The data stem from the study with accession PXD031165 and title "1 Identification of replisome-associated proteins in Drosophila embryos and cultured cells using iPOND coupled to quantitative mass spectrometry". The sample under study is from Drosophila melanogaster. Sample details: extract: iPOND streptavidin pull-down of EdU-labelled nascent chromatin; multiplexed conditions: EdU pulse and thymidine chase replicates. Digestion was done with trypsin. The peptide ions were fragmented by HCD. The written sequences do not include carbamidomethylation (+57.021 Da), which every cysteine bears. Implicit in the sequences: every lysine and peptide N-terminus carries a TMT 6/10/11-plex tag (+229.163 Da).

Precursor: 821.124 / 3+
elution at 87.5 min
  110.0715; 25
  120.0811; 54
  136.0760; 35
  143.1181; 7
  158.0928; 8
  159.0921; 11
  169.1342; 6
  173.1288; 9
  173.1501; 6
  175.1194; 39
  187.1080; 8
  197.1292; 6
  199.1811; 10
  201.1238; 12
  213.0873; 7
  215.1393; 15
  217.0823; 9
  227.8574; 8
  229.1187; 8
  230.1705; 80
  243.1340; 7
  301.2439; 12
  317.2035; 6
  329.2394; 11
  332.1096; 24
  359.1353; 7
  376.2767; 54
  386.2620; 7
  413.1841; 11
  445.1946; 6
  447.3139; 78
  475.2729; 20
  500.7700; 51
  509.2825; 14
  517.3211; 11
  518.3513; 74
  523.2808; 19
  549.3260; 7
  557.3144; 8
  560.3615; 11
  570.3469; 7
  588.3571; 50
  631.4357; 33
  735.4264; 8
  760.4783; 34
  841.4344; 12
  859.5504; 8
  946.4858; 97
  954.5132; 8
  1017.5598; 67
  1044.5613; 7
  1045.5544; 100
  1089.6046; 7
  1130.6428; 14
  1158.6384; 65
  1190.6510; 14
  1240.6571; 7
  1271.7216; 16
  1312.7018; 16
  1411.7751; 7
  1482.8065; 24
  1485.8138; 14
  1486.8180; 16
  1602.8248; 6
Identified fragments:
| m/z | ion |
|---|---|
| 120.0811 | immonium F |
| 197.1292 | TI-H2O internal |
| 201.1238 | VE-CO internal |
| 215.1393 | TI internal |
| 217.0823 | TD internal |
| 229.1187 | VE internal |
| 230.1705 | whole tag |
| 243.1340 | EL internal |
| 317.2035 | b1+ |
| 332.1096 | TDD internal |
| 359.1353 | FD(-h2o)N internal |
| 376.2767 | y1+ |
| 445.1946 | ITDD internal |
| 447.3139 | y2+ |
| 475.2729 | b3+ |
| 518.3513 | y3+ |
| 560.3615 | a4+ |
| 570.3469 | b4-H2O+ |
| 588.3571 | b4+ |
| 631.4357 | y4+ |
| 735.4264 | b5+ |
| 760.4783 | y5+ |
| 859.5504 | y6+ |
| 946.4858 | b7+ |
| 1017.5598 | a8+ |
| 1045.5544 | b8+ |
| 1089.6046 | y8+ |
| 1130.6428 | a9+ |
| 1158.6384 | b9+ |
| 1190.6510 | y9+ |
| 1271.7216 | b10+ |
| 1602.8248 | b13+ |
Best hit: SGTIFD(-h2o)NVLITDDVELAAK (fairly confident)
Modifications: dehydration on D6
Share of listed intensity explained: 69%
Cleavages seen: 15 of 18
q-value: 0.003
Order taken from the database: G2-T3, D6-N7